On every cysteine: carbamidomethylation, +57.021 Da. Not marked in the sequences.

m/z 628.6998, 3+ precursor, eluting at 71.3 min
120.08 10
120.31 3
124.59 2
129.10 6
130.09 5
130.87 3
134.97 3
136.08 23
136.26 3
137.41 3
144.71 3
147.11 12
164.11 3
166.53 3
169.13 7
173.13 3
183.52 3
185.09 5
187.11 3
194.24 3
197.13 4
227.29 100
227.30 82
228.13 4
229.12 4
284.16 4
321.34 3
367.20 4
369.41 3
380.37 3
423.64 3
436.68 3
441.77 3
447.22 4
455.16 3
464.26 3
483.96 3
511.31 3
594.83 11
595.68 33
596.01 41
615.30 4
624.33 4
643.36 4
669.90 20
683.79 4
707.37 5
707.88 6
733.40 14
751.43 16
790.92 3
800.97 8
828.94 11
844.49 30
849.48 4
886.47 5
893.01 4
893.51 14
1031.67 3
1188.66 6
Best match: VPSVYPLDRLEIELLK
Match confidence: 90%
Modifications: none | Formula: C88H146N20O25 | Calculated monoisotopic mass: 1883.0768 Da | Precursor mass error: +0.4 ppm | Bond coverage: 6 of 15 | From protein: Vascular cell adhesion protein 1 (VCAM1, P19320) | Protein positions: 427-442 | Organism: Homo sapiens | Measured neutral mass: 1883.078 Da | Order taken from the database: P6-L15
Labelled peaks:
y15 3+ M+1	596.01
y15 3+	595.68
y14 2+	844.49
imm. Y	136.08
y11 2+	669.90
y12 2+	751.43
y1	147.11
y13 2+	800.97
a2	169.13
y1-H2O	129.10
y1-NH3	130.09
b2	197.13
b3	284.16
internal-PSVY	447.22
y15 2+	893.01

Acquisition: The sample material stems from Homo sapiens. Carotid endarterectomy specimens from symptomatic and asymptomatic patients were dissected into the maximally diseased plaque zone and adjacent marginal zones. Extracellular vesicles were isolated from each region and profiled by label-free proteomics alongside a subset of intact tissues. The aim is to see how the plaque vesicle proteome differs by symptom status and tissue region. Peptides were generated by digestion with trypsin. Fragmentation was carried out by HCD, with Orbitrap Exploris 480 as the instrument.